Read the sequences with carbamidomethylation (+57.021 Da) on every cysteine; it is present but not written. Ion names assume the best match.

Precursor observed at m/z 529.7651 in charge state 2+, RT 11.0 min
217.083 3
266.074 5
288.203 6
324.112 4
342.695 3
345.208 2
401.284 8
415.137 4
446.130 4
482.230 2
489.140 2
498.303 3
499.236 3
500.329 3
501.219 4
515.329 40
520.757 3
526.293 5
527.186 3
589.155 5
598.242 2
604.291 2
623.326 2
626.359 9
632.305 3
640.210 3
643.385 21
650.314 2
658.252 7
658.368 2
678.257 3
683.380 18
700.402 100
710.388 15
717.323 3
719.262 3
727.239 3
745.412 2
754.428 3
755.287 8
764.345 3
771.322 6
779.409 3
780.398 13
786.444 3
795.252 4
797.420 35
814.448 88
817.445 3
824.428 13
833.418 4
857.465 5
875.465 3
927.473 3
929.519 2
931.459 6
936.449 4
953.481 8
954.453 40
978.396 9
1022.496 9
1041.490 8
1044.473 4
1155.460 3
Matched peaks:
- a2, 217.083
- y2, 288.203
- y3, 401.284
- y4-NH3, 498.303
- y4, 515.329
- parent-H2O++, 520.757
- y5-NH3, 626.359
- y5, 643.385
- y6-NH3, 683.380
- y6, 700.402
- b7, 771.322
- y7-NH3, 797.420
- y7, 814.448
Rank 1: DENGQNLIR (confidence 0.99)
Error: +0.4 ppm | Share of listed intensity explained: 56% | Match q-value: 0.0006 | Order taken from the database: D1-E2, I8-R9

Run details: Proteins were cut into peptides with trypsin. Spectra were acquired on timsTOF Pro.